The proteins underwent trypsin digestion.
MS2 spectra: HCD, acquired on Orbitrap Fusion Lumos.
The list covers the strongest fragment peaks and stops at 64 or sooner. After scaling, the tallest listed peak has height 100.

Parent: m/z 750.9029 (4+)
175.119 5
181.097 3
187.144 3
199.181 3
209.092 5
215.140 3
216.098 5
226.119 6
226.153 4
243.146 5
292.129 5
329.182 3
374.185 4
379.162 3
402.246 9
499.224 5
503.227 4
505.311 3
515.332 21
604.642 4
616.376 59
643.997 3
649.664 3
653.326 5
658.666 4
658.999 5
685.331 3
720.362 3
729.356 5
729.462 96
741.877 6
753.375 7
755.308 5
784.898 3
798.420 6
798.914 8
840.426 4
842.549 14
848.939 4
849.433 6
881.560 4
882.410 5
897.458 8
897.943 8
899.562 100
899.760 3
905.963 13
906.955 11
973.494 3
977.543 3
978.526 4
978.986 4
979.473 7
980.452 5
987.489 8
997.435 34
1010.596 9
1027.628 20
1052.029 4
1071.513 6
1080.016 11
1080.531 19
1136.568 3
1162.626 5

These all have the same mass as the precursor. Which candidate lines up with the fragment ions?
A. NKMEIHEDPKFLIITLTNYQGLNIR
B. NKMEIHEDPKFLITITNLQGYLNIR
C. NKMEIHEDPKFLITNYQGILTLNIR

Choice C (NKMEIHEDPKFLITNYQGILTLNIR). Series b and y, matched ions: 13 for A, 14 for B and 25 for C.

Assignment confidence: almost certain
Annotated peaks: 175.119 = y1 | 402.246 = y3 | 515.332 = y4 | 616.376 = y5 | 729.462 = y6 | 842.549 = y7 | 899.562 = y8 | 1027.628 = y9 | 243.146 = b2 | 374.185 = b3 | 503.227 = b4 | 753.375 = b6 | 882.410 = b7 | 997.435 = b8 | 499.224 = b8^2 | 685.331 = b11^2 | 741.877 = b12^2 | 798.420 = b13^2 | 848.939 = b14^2 | 905.963 = b15^2 | 987.489 = b16^2 | 658.666 = b16^3 | 1080.016 = b18^2 | 720.362 = b18^3 | 1136.568 = b19^2 | 881.560 = y8-H2O | 1010.596 = y9-NH3 | 505.311 = y9-H2O^2 | 226.119 = b2-NH3 | 840.426 = b14-NH3^2 | 897.458 = b15-NH3^2 | 978.986 = b16-NH3^2 | 1071.513 = b18-NH3^2 | 187.144 = int IT-CO | 215.140 = int IT | 216.098 = int TN | 226.153 = int PK | 292.129 = int YQ | 329.182 = int ITN | 379.162 = int TNY | 658.999 = b16^3+i | 798.914 = b13^2+i | 849.433 = b14^2+i